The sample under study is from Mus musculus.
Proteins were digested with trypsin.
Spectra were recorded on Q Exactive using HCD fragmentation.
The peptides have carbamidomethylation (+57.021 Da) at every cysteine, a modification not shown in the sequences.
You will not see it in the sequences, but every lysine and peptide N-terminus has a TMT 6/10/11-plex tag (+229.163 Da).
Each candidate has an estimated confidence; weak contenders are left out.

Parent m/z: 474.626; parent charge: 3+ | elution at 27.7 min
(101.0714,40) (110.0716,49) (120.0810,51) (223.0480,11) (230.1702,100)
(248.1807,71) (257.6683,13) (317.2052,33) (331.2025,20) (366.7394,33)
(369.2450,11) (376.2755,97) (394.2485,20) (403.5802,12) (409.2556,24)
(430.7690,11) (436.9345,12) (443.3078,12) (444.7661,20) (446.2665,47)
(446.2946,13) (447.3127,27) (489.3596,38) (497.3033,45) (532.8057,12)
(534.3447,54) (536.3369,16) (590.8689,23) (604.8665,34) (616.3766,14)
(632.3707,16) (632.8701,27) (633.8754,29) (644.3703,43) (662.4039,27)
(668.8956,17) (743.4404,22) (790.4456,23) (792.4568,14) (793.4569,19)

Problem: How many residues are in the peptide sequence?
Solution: A total of 8 residues.

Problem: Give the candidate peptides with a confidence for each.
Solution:
1) RQFVQSAK (99%)

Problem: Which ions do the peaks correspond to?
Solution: 376.28 (y(1)+); 447.31 (y(2)+); 534.34 (y(3)+); 662.40 (y(4)+); 257.67 (b(2)++); 331.20 (b(3)++); 444.77 (b(5)++); 497.30 (b(2)-NH3+); 644.37 (b(3)-NH3+); 743.44 (b(4)-NH3+); 101.07 (Imm-Q); 120.08 (Imm-F); 230.17 (cleaved tag)

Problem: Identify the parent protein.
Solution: Talin-1 (Tln1, P26039), residues 1523 to 1530.

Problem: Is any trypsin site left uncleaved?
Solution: missed=1; after R1.

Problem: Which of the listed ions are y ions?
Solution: y1, y2, y3 and y4.